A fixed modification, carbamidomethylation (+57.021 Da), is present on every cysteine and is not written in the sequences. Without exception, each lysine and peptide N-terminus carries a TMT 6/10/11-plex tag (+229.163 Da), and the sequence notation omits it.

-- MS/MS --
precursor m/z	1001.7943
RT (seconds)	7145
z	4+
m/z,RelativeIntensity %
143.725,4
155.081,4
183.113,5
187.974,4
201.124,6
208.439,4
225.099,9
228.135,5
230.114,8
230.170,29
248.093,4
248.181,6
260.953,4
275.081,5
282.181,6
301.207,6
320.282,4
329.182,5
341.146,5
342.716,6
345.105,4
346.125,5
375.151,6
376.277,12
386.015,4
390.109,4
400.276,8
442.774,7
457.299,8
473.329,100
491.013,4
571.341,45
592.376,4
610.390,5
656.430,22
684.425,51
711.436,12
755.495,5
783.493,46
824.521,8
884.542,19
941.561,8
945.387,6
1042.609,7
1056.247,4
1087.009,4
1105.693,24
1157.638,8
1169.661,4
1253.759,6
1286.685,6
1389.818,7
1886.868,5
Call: AVGNIVTGTDEQTQVVLNCDALSHFPALLTHPK (99%)
Mods: only the fixed ones; Formula: C171[13C]8H289N45[15N]2O54S; Error: +5.9 ppm; Backbone bonds with an ion: 18 of 32; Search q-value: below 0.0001; Source protein: Importin subunit alpha-3 (Kpna4, O35343); Protein positions: 307-339; Order not fixed by the main ion series: Q12-S23, H24-F25, P26-L28
Interpreted peaks: 183.113 (internal VT-H2O); 201.124 (internal VT); 225.099 (internal SH); 228.135 (internal NI); 230.114 (internal QT); 230.170 (tag ion); 275.081 (internal NC); 282.181 (internal PAL); 301.207 (b1); 329.182 (internal TQV); 346.125 (internal TDE); 375.151 (internal TGTD); 376.277 (y1); 390.109 (internal NCD); 400.276 (b2); 457.299 (b3); 473.329 (y2); 571.341 (b4); 592.376 (y3-H2O); 610.390 (y3); 656.430 (a5); 684.425 (b5); 711.436 (y4); 755.495 (a6); 783.493 (b6); 824.521 (y5); 884.542 (b7); 941.561 (b8); 1042.609 (b9); 1105.693 (y8); 1157.638 (b10); 1286.685 (b11); 1389.818 (y10)

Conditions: Species sampled: Mus musculus. Protease used: trypsin. The spectra were recorded on Orbitrap Fusion Lumos.